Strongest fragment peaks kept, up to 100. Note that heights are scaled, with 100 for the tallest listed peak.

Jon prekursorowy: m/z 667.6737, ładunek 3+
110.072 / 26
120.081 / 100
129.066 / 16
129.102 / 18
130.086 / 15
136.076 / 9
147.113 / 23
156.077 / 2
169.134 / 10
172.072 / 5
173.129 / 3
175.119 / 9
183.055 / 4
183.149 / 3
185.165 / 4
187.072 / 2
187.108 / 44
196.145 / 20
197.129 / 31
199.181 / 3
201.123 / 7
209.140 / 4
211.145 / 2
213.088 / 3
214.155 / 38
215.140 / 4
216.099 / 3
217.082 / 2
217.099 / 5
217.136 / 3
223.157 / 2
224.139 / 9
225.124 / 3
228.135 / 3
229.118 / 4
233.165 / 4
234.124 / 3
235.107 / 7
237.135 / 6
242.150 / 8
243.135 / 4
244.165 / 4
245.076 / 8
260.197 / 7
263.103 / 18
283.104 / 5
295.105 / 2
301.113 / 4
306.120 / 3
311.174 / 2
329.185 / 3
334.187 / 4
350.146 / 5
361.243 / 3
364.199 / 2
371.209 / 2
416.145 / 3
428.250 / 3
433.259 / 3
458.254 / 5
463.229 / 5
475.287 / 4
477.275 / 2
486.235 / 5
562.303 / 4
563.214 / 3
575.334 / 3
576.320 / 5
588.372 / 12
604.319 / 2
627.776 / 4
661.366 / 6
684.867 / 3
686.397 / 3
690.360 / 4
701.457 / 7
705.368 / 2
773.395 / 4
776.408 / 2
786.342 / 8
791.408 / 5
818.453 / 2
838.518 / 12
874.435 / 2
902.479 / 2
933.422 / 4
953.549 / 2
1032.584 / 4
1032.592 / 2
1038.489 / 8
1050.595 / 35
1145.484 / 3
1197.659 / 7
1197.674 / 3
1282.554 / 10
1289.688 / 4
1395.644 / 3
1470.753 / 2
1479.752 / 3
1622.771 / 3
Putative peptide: QIFDEGNFPDHILNTIK
Probability: 0.99
Modifications: none
Mass error: -0.5 ppm
Share of listed intensity explained: 64%
Backbone bonds with an ion: 12 of 16
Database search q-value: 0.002
Taxon: Spodoptera frugiperda
Order taken from the database: Q1-I2, F3-E5, G6-N7
Interpreted peaks:
  147.113 y1
  260.197 y2
  361.243 y3
  475.287 y4
  588.372 y5
  701.457 y6
  838.518 y7
  953.549 y8
  477.275 y8++
  1050.595 y9
  1197.659 y10
  684.867 y12++
  242.150 b2
  129.102 y1-H2O
  130.086 y1-NH3
  1032.584 y9-H2O
  1479.752 y13-H2O
  224.139 b2-H2O
  225.124 b2-NH3
  371.209 b3-H2O
  486.235 b4-H2O
  786.342 b7-H2O
  1145.484 b10-H2O
  1282.554 b11-H2O
  1395.644 b12-H2O
  1622.771 b14-H2O
  214.155 a2
  172.072 int(GN)
  187.072 int(EG)
  197.129 int(TI-H2O)
  213.088 int(PD)
  215.140 int(TI)
  216.099 int(NT)
  217.082 int(DE-CO)
  228.135 int(LN)
  235.107 int(FD-CO)
  245.076 int(DE)
  263.103 int(FD)
  283.104 int(EGN-H2O)
  301.113 int(EGN)
  311.174 int(LNT-H2O)
  329.185 int(LNT)
  350.146 int(PDH)
  416.145 int(DEGN)
  463.229 int(PDHI)
  690.360 int(PDHILN)
  110.072 imm H
  120.081 imm F

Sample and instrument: Organisms in this study: Spodoptera frugiperda and Trichoplusia ni. Experimental condition: strain: Sf21; material: cells; extract: tryptic peptides, high pH reversed-phase prefractionated; method: MaxQuant Andromeda peak list, HCD FTMS. Digestion enzyme: trypsin. Processing: isotope clusters collapsed and converted to charge 1; other peaks left as measured.